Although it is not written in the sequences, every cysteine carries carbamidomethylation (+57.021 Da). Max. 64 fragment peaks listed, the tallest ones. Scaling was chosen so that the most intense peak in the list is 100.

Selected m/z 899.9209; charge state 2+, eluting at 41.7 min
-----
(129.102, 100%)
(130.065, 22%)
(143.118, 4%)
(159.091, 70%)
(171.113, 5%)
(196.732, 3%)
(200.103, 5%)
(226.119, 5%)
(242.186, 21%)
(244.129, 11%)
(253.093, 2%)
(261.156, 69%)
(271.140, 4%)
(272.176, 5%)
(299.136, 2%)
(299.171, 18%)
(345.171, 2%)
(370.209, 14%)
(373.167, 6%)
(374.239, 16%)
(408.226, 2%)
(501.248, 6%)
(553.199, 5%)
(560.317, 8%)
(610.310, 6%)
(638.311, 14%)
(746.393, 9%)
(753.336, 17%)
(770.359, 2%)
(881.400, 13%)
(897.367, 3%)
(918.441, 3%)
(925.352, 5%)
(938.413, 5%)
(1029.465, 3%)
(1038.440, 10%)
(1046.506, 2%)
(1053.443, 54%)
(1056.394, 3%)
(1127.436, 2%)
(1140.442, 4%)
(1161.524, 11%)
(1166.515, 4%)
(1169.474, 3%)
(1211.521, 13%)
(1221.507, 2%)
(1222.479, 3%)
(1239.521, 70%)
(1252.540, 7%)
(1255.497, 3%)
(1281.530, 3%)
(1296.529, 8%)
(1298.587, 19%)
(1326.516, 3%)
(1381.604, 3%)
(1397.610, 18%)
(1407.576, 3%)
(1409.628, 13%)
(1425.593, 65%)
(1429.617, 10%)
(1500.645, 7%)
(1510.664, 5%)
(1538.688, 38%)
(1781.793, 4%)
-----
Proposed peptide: VAQAMHDQGDWWIKN
Probability correct: 0.99
Next best: none
Mods: none
Molecular formula: C80H115N23O23S
Mass error: +0.9 ppm
Backbone bonds with an ion: 12 of 14
Source protein: Glutamate dehydrogenase (SMACR_07546, A0A8S9A0U9)
Position in protein: 440-454
Organism: Sordaria macrospora
Measured neutral mass: 1797.827 Da
What each peak is:
159.091  Imm-W
1239.521  b11
261.156  y2
1425.593  b12
1053.443  b10
1538.688  b13
242.186  int. IK
1298.587  y10
1397.610  a12
299.171  b3
753.336  b7
374.239  y3
638.311  b6
370.209  b4
1211.521  a11
881.400  b8
1161.524  y9
244.129  y2-NH3
1429.617  y11
746.393  y5
560.317  y4
1500.645  y12
610.310  a6
373.167  int. WW
501.248  b5
200.103  int. AQ
938.413  b9
171.113  b2
143.118  a2
271.140  int. AQA
1029.465  y8-NH3
1222.479  b11-NH3
918.441  y7
1407.576  b12-H2O
1046.506  y8
1221.507  b11-H2O
345.171  int. WW-CO
253.093  int. HD

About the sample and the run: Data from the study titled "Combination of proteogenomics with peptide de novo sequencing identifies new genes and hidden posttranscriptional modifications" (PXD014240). The sample was taken from Sordaria macrospora. Experimental condition: strain: R19027 (wild type); genotype: wild type; genome: PRJNA391581; material: mycelium; time: 7 days; medium: BMM liquid medium; method: trypsin digestion, pH 8. Enzyme: trypsin.